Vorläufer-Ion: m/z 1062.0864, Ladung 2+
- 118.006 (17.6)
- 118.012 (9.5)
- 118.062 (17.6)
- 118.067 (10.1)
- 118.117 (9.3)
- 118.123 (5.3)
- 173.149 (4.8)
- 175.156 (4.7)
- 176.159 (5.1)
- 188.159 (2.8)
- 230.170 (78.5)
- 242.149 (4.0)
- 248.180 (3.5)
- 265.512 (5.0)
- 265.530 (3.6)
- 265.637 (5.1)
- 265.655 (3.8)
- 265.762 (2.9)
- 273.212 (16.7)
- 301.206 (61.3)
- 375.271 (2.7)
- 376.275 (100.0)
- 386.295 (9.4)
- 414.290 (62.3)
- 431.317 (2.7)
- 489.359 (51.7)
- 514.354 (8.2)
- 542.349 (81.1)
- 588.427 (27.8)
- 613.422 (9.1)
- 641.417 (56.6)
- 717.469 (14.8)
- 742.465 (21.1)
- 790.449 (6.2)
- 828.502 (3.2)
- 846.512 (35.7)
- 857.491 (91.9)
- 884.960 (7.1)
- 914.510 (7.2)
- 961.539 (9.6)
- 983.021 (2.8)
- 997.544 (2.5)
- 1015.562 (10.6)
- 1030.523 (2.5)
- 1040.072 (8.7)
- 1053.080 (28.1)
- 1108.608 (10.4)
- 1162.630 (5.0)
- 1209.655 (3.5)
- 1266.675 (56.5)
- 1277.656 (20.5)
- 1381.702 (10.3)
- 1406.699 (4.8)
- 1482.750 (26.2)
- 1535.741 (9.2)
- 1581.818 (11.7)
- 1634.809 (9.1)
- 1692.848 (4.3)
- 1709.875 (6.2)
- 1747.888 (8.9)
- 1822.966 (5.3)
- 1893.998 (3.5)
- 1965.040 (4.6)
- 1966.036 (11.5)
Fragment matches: 230.170 tag ion; 242.149 internal LQ; 273.212 a_1; 301.206 b_1; 376.275 y_1; 386.295 a_2; 414.290 b_2; 489.359 y_2; 514.354 a_3; 542.349 b_3; 588.427 y_3; 613.422 a_4; 641.417 b_4; 717.469 y_4; 742.465 b_5; 828.502 y_5-H2O; 846.512 y_5; 857.491 b_6; 914.510 b_7; 961.539 y_6; 997.544 b_8-H2O; 1015.562 b_8; 1053.080 prec-H2O++; 1108.608 y_7; 1162.630 b_9; 1209.655 y_8; 1266.675 y_9; 1277.656 b_10; 1381.702 y_10; 1406.699 b_11; 1482.750 y_11; 1535.741 b_12; 1581.818 y_12; 1634.809 b_13; 1692.848 y_13-NH3; 1709.875 y_13; 1747.888 b_14; 1822.966 y_14
Call: [TMT6plex]-ALQVTDGTFDEEVLK[TMT6plex] (99%)
Modifications: a TMT 6/10/11-plex tag on the N-terminus and a TMT 6/10/11-plex tag on K15
Chemical formula: C89[13C]8H157N19[15N]2O31
Calculated mass: 2122.1563 Da
Share of listed intensity explained: 86%
Bonds covered: 14 of 14
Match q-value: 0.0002
Taxon: Oceanidesulfovibrio marinus
Measured neutral mass: 2122.158 Da

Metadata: The material is from Oceanidesulfovibrio marinus. Sample details: run type: fraction series; strain: CS1; material: cells. Protease used: trypsin. Fragmentation by HCD; spectra measured on Q Exactive Plus.